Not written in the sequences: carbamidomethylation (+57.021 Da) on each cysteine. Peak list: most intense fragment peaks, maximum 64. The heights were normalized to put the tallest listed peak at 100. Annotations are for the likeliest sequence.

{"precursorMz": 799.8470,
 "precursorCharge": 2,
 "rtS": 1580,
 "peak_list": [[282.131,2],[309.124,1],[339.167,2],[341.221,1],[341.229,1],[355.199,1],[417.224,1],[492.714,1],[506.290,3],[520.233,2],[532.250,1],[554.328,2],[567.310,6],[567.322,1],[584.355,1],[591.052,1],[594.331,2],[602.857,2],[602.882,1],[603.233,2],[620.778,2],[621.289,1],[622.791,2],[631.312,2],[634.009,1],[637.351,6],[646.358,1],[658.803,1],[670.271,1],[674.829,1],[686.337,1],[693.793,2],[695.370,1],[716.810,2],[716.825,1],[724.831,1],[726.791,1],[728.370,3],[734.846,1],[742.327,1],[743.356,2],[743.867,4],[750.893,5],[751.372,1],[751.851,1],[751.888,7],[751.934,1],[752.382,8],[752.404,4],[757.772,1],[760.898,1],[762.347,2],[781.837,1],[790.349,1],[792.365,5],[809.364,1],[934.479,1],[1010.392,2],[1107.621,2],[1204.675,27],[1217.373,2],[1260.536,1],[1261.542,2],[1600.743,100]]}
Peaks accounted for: 417.224 [y4+] | 532.250 [y5+] | 620.778 [y12-H3PO4++] | 631.312 [y6+] | 728.370 [y7+] | 1010.392 [y9+]
Potential peptides:
* LFQAEDS[Phospho]PVDGQGR	fairly confident
Modifications: phosphorylation on S7
Elemental formula: C64H100N19O27P
Share of listed intensity explained: 4%
Species: Homo sapiens
Neutral mass: 1597.679 Da

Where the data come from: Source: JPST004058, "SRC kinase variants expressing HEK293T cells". Sampled organism(s): Homo sapiens. Sample details: strain: HEK293T; material: cell lysate; extract: TiO2 phosphopeptide enrichment. Cleavage enzyme: trypsin.